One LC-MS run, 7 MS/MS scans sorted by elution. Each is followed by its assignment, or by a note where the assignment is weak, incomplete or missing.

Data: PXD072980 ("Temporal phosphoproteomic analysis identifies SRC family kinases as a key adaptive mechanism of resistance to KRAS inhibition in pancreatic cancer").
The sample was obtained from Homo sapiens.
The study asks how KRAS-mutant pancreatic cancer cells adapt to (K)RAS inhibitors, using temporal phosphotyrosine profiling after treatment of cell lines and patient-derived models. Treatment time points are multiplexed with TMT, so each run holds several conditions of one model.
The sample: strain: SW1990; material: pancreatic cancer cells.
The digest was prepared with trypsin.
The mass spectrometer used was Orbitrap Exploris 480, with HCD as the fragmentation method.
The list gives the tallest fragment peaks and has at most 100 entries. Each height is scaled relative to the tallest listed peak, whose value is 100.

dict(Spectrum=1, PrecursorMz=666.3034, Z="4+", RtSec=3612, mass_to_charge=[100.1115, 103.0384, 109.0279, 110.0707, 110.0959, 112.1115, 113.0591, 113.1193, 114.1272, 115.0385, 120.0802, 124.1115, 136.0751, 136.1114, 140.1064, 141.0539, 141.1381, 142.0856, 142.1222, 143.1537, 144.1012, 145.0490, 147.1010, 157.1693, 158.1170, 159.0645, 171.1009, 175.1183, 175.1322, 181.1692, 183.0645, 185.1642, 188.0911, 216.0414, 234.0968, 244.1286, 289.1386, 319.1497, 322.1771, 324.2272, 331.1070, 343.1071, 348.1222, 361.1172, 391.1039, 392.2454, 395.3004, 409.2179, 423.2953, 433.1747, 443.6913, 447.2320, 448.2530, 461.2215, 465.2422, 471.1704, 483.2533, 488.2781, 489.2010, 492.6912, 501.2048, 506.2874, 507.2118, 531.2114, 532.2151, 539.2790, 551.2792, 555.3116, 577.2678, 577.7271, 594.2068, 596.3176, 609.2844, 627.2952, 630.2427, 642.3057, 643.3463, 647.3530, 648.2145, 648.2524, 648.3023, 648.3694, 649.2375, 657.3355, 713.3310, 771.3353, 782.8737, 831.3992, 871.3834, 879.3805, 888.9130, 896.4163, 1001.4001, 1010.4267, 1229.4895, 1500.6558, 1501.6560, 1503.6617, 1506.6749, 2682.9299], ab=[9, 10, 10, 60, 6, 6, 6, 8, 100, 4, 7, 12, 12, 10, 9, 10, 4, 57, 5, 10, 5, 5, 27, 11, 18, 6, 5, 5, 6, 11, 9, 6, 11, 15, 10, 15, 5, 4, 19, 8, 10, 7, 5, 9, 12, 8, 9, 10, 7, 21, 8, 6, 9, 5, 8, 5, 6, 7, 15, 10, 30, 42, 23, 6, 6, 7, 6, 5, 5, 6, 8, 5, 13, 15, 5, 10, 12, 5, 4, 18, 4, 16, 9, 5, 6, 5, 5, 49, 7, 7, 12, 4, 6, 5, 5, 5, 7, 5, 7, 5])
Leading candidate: [+304.2071]-SNHY[+79.9663]DPEEDEEYYRK[+304.2071], probability 99%
Theoretical neutral mass: 2661.1881 Da
Precursor error: -1.4 ppm
Matched intensity: 27%
Source protein: Tight junction protein 1 (TJP1, Q07157)
Species: Homo sapiens
Matched peaks: 596.3176 is y6^2+ | 782.8737 is y9^2+ +EED | 831.3992 is y10^2+ +P | 888.9130 is y11^2+ +D | 1010.4267 is y12^2+ +Y[+79.9663] | 392.2454 is b1 +[+304.2071]-S | 506.2874 is b2 +N | 643.3463 is b3 +H | 322.1771 is b3^2+ | 443.6913 is b4^2+ +Y[+79.9663] | 1001.4001 is b5 +D | 501.2048 is b5^2+ | 488.2781 is b2-H2O | 492.6912 is b5-NH3^2+ | 471.1704 is int DPEE | 110.0707 is Imm-H | 136.0751 is Imm-Y | 216.0414 is Imm-Y(ph)

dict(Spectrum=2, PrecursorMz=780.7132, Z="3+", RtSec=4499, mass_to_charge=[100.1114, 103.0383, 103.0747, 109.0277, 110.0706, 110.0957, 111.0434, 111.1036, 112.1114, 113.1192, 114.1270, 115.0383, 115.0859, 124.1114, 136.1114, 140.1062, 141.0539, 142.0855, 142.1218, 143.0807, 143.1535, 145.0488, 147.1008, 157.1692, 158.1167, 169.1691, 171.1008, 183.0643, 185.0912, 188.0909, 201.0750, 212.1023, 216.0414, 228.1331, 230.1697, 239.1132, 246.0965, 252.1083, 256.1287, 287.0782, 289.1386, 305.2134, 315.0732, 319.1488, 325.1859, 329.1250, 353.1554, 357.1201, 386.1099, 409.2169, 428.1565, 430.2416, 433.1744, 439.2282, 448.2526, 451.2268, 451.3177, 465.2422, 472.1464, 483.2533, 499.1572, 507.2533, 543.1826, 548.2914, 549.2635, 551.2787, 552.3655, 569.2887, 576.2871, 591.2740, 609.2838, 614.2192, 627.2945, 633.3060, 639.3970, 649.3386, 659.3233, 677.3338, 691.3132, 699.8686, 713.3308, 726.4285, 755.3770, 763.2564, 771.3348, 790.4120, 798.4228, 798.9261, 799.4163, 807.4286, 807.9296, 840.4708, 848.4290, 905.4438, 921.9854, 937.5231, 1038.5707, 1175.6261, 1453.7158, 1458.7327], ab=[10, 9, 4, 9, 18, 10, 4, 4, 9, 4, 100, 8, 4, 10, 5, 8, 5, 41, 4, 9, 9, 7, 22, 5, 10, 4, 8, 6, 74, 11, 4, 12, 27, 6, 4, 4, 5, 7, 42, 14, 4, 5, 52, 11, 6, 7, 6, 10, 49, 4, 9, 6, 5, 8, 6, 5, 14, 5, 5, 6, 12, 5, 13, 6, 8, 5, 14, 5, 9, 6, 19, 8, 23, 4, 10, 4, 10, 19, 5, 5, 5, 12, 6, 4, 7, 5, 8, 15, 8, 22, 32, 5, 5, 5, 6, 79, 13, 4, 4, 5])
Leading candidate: [+42.0106]-AAAY[+79.9663]LDPNLNHTPNSSTK[+304.2071], probability 99%
Theoretical neutral mass: 2339.1119 Da
Precursor error: +2.5 ppm
Matched intensity: 44%
Source protein: Focal adhesion kinase 1 (PTK2, Q05397)
Species: Homo sapiens
Matched peaks: 451.3177 is y1 +K[+304.2071] | 552.3655 is y2 +T | 639.3970 is y3 +S | 726.4285 is y4 +S | 840.4708 is y5 +N | 937.5231 is y6 +P | 1038.5707 is y7 +T | 1175.6261 is y8 +H | 807.4286 is y12^2+ | 185.0912 is b2 +[+42.0106]-AA | 256.1287 is b3 +A | 499.1572 is b4 +Y[+79.9663] | 798.4228 is y12-H2O^2+ | 228.1331 is a3 | 325.1859 is int PNL | 353.1554 is int NHT | 386.1099 is int AAY[+79.9663] | 428.1565 is int AY[+79.9663]L | 439.2282 is int PNLN | 472.1464 is int Y[+79.9663]LD | 543.1826 is int AY[+79.9663]LD | 576.2871 is int PNLNH | 677.3338 is int PNLNHT | 110.0706 is Imm-H | 216.0414 is Imm-Y(ph) | 305.2134 is tag ion | 798.9261 is y12-H2O^2+ 13C | 807.9296 is y12^2+ 13C

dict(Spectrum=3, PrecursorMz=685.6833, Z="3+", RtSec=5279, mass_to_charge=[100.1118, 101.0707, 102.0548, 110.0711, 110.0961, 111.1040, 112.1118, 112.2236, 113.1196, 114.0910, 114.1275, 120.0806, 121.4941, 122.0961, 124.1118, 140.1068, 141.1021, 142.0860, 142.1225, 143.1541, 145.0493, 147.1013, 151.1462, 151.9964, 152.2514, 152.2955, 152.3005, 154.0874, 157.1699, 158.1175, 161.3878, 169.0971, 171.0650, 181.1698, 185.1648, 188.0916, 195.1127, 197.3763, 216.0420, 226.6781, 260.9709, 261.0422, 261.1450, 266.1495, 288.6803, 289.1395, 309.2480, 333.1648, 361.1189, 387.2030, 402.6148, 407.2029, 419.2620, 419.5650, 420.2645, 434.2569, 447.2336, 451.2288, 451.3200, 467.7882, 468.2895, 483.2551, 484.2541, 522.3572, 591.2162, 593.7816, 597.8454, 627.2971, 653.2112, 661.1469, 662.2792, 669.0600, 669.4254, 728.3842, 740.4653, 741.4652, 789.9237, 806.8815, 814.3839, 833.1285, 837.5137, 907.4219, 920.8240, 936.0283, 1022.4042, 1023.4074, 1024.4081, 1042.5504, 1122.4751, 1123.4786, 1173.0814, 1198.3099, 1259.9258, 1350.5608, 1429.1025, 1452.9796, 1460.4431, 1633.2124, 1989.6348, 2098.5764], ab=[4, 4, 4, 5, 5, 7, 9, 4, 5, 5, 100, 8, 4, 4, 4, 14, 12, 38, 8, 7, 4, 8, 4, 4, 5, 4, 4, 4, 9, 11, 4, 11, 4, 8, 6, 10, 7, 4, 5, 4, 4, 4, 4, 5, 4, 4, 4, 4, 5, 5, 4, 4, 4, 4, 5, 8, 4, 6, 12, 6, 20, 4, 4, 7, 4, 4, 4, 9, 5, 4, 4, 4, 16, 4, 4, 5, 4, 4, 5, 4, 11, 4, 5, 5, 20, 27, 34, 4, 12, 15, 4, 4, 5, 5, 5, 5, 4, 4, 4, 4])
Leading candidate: [+304.2071]-EETY[+79.9663]DVPPAFAK[+304.2071], probability 90%
Theoretical neutral mass: 2054.0259 Da
Precursor error: +1.1 ppm
Matched intensity: 14%
Source protein: Breast cancer anti-estrogen resistance protein 1 (BCAR1, P56945)
Species: Homo sapiens
Matched peaks: 451.3200 is y1 +K[+304.2071] | 522.3572 is y2 +A | 669.4254 is y3 +F | 740.4653 is y4 +A | 837.5137 is y5 +P | 419.2620 is y5^2+ | 467.7882 is y6^2+ +P | 434.2569 is b1 +[+304.2071]-E | 1022.4042 is b5 | 102.0548 is Imm-E | 120.0806 is Imm-F | 216.0420 is Imm-Y(ph)

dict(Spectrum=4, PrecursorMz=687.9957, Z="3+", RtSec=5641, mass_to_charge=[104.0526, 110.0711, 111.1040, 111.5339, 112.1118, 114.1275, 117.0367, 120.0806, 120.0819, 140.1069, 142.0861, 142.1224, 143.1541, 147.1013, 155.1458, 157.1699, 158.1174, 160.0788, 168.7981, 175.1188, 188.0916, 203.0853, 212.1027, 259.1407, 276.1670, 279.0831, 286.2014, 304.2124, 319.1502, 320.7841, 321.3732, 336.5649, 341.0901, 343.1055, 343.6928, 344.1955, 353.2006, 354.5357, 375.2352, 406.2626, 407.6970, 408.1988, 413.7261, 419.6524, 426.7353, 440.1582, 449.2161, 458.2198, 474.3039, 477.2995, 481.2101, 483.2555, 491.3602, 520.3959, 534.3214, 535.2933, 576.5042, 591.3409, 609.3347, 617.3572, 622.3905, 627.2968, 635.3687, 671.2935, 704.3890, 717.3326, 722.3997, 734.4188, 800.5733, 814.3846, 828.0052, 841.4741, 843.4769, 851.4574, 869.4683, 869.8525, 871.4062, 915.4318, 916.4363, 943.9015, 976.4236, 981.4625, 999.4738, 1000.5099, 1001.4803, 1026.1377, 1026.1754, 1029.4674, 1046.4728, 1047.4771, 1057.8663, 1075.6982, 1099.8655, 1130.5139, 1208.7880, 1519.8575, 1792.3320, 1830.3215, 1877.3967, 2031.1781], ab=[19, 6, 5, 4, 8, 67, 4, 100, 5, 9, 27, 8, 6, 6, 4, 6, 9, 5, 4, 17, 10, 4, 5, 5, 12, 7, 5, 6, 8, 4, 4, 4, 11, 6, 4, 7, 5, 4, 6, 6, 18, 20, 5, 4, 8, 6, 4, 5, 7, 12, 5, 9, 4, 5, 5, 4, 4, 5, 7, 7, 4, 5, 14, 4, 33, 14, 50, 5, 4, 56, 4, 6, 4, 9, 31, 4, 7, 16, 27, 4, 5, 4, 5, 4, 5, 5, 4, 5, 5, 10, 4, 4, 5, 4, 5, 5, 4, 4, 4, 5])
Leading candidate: [+304.2071]-TAGTSFM[+15.9949]MTPY[+79.9663]VVTR, probability 55%; or [+304.2071]-TAGTSFMM[+15.9949]TPY[+79.9663]VVTR, probability 45%
Same sequence; the site is what is uncertain.
Matched peaks (first sequence): 175.1188 is y1 +R | 276.1670 is y2 +T | 375.2352 is y3 +V | 474.3039 is y4 +V | 717.3326 is y5 +Y[+79.9663] | 814.3846 is y6 +P | 407.6970 is y6^2+ | 915.4318 is y7 +T | 458.2198 is y7^2+ | 1046.4728 is y8 +M | 406.2626 is b1 +[+304.2071]-T | 477.2995 is b2 +A | 534.3214 is b3 +G | 635.3687 is b4 +T | 722.3997 is b5 +S | 869.4683 is b6 +F | 259.1407 is y2-NH3 | 449.2161 is y7-H2O^2+ | 617.3572 is b4-H2O | 704.3890 is b5-H2O | 851.4574 is b6-H2O | 841.4741 is a6 | 279.0831 is int M[+15.9949]M | 341.0901 is int PY[+79.9663] | 343.1055 is int Y[+79.9663]V | 440.1582 is int PY[+79.9663]V | 104.0526 is Imm-M | 120.0806 is Imm-F

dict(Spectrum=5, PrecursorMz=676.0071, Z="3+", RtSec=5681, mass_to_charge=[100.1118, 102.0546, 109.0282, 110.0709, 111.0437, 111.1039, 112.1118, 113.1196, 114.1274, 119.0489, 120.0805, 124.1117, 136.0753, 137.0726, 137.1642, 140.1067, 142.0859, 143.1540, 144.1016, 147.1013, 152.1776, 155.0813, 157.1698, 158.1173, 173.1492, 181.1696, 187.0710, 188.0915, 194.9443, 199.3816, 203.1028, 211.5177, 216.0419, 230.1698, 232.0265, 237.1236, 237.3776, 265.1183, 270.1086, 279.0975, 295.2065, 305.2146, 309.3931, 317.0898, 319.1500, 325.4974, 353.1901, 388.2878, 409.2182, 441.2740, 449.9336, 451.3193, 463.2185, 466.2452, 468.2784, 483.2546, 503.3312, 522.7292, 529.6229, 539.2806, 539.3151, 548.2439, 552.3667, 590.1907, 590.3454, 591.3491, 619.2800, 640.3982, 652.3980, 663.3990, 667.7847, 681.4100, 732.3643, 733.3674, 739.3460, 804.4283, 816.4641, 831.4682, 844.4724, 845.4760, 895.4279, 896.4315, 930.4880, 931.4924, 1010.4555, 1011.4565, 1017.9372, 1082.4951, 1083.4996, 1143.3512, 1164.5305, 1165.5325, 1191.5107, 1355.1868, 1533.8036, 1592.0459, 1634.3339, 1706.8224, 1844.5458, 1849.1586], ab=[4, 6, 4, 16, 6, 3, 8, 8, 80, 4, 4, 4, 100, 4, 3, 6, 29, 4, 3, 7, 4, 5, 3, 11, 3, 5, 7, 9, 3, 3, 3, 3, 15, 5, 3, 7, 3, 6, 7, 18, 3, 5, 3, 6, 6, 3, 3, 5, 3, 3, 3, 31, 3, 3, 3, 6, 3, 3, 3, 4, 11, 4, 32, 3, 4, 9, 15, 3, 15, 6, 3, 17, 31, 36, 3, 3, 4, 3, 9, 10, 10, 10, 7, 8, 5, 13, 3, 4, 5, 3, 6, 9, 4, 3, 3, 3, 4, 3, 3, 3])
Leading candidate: [+304.2071]-YALY[+79.9663]DATYETK[+304.2071], probability 75%; or [+304.2071]-Y[+79.9663]ALYDATYETK[+304.2071], probability 25%
Same sequence; the site is what is uncertain.
Matched peaks (first sequence): 451.3193 is y1 +K[+304.2071] | 552.3667 is y2 +T | 681.4100 is y3 +E | 844.4724 is y4 +Y | 468.2784 is b1 +[+304.2071]-Y | 539.3151 is b2 +A | 652.3980 is b3 +L | 895.4279 is b4 +Y[+79.9663] | 1010.4555 is b5 +D | 663.3990 is y3-H2O | 1164.5305 is b7-H2O | 102.0546 is Imm-E | 136.0753 is Imm-Y | 216.0419 is Imm-Y(ph) | 305.2146 is tag ion | 896.4315 is b4 13C

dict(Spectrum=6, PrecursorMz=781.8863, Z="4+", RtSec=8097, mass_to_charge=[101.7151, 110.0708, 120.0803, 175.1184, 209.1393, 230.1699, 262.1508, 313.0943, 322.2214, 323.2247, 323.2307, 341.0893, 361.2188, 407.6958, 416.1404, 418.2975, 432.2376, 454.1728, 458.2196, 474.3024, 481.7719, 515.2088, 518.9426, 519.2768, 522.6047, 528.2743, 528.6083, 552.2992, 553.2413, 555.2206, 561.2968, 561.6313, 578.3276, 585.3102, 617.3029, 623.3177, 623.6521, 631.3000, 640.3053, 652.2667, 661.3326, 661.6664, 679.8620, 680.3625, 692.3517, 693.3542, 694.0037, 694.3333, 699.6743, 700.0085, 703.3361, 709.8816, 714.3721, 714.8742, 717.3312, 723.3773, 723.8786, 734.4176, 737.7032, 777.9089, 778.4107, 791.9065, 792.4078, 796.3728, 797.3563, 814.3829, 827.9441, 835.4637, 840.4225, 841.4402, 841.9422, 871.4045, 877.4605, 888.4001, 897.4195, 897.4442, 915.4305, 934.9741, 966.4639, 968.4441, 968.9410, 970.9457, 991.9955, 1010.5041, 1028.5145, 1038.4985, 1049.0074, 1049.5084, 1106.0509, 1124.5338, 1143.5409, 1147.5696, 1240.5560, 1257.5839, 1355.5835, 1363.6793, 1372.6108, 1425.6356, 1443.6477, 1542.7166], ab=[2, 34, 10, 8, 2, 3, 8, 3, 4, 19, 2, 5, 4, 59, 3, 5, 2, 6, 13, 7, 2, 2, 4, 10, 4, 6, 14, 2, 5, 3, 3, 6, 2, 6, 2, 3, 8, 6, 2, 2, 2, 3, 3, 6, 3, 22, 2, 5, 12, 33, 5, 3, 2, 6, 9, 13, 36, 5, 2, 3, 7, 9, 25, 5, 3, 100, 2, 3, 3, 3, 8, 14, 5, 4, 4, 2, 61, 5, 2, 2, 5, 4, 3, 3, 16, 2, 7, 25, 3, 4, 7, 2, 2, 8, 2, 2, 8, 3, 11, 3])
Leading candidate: [+304.2071]-DFSPK[+304.2071]NVIY[+79.9663]DDSSQYLIM[+15.9949]ER, probability 80%; or [+304.2071]-DFS[+79.9663]PK[+304.2071]NVIYDDSSQYLIM[+15.9949]ER, probability 10%
Same sequence; the site is what is uncertain.
Source protein: Zinc finger protein 140 (ZNF140, P52738)
Species: Homo sapiens
Matched peaks (first sequence): 175.1184 is y1 +R | 1257.5839 is y10 | 1372.6108 is y11 +D | 991.9955 is b11^2+ | 1038.4985 is y8-NH3 | 1240.5560 is y10-NH3 | 1355.5835 is y11-NH3 | 120.0803 is Imm-F

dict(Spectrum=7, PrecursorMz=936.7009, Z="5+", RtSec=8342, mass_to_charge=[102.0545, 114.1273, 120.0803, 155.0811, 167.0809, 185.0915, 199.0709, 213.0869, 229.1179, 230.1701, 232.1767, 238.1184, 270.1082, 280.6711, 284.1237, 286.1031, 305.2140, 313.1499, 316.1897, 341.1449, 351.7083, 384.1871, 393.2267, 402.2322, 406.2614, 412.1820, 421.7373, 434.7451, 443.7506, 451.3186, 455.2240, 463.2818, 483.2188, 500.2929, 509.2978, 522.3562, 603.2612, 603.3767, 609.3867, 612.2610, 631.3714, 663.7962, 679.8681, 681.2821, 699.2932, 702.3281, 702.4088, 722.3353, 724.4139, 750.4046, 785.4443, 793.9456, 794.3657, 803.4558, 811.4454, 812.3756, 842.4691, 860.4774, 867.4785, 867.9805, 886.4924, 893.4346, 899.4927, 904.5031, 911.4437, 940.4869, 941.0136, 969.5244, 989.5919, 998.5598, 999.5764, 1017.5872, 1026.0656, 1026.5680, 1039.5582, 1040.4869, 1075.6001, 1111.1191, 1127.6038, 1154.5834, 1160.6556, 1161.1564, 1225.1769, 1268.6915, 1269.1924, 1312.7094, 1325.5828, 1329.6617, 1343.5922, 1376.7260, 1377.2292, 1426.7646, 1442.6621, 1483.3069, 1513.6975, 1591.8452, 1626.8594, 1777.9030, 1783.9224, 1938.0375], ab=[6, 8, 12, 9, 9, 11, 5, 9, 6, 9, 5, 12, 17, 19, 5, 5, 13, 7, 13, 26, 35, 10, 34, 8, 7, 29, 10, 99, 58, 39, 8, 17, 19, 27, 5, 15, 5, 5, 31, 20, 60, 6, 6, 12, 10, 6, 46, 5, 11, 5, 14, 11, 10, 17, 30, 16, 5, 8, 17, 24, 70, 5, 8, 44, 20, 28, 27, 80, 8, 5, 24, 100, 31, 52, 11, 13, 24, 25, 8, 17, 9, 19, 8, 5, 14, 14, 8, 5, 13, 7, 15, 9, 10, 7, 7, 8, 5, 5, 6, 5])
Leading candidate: [+304.2071]-TGPAATTLPDGAAAESLVESSEVAVIGFFK[+304.2071]DVESDSAK[+304.2071], probability 99%
Theoretical neutral mass: 4678.4687 Da
Precursor error: -0.1 ppm
Matched intensity: 63%
Source protein: Protein disulfide-isomerase (P4HB, P07237)
Species: Homo sapiens
Matched peaks: 451.3186 is y1 +K[+304.2071] | 522.3562 is y2 +A | 609.3867 is y3 +S | 724.4139 is y4 +D | 811.4454 is y5 +S | 940.4869 is y6 +E | 1039.5582 is y7 +V | 1154.5834 is y8 +D | 793.9456 is y9^2+ +K[+304.2071] | 867.4785 is y10^2+ +F | 941.0136 is y11^2+ +F | 1938.0375 is y12 +G | 969.5244 is y12^2+ | 1026.0656 is y13^2+ +I | 1075.6001 is y14^2+ +V | 1111.1191 is y15^2+ +A | 1160.6556 is y16^2+ +V | 1225.1769 is y17^2+ +E | 1268.6915 is y18^2+ +S | 1376.7260 is y20^2+ +ES | 406.2614 is b1 +[+304.2071]-T | 463.2818 is b2 +G | 631.3714 is b4 +PA | 702.4088 is b5 +A | 803.4558 is b6 +T | 904.5031 is b7 +T | 1017.5872 is b8 +L | 785.4443 is b6-H2O | 886.4924 is b7-H2O | 999.5764 is b8-H2O | 603.3767 is a4 | 989.5919 is a8 | 155.0811 is int GP | 185.0915 is int PD-CO | 213.0869 is int PD | 229.1179 is int VE | 270.1082 is int PDG | 341.1449 is int PDGA | 412.1820 is int PDGAA | 483.2188 is int PDGAAA | 842.4691 is int FFK[+304.2071]D | 102.0545 is Imm-E | 120.0803 is Imm-F | 305.2140 is tag ion | 867.9805 is y10^2+ 13C | 1026.5680 is y13^2+ 13C | 1161.1564 is y16^2+ 13C | 1269.1924 is y18^2+ 13C | 1377.2292 is y20^2+ 13C